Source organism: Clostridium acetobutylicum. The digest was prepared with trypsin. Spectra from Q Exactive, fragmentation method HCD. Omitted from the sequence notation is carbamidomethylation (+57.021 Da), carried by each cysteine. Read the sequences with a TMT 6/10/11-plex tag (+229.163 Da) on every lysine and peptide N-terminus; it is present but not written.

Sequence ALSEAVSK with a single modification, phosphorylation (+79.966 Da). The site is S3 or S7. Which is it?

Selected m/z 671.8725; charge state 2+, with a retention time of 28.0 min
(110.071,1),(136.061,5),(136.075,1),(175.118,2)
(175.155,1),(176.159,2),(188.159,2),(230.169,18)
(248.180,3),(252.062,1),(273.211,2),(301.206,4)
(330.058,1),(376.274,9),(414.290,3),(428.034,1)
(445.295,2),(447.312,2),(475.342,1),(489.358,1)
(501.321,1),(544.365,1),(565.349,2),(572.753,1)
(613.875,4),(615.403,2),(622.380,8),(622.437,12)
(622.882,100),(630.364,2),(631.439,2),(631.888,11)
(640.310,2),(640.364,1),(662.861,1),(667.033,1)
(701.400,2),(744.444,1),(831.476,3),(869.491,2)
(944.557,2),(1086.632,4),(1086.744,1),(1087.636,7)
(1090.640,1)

The modification is located at S7, i.e. ALSEAVS[+79.9663]K. b3 at 501.321, b4 at 630.364 and b5 at 701.400 can be explained by S7 but not by S3.

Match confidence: secure
Explained peaks:
m/z 376.27: y1
m/z 301.21: b1
m/z 414.29: b2
m/z 501.32: b3
m/z 630.36: b4
m/z 701.40: b5
m/z 445.30: y2-98
m/z 544.37: y3-98
m/z 615.40: y4-98
m/z 744.44: y5-98
m/z 831.48: y6-98
m/z 944.56: y7-98
m/z 869.49: b7-98
m/z 273.21: a1
m/z 622.88: prec-98^2+
m/z 662.86: prec-18^2+
m/z 230.17: cleaved tag